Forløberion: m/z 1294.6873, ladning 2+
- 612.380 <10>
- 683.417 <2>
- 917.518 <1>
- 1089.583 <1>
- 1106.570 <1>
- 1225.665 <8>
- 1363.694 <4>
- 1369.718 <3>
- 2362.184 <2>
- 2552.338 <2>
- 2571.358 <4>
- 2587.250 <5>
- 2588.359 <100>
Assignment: LLSGFTADTSLLGSPPNSFAPLVQR (high)
Precursor mass error: -1.8 ppm
Share of listed intensity explained: 92%
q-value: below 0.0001
Measured neutral mass: 2587.360 Da
Assigned peaks:
y(5) 612.38
y(6) 683.42
y(8) 917.52
y(11) 1225.67
y(13) 1369.72
y(23) 2362.18
b(11) 1106.57
b(14) 1363.69
prec 2588.36

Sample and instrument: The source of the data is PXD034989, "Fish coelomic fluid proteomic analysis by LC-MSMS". The proteins underwent trypsin digestion. The peptides were measured on timsTOF Pro.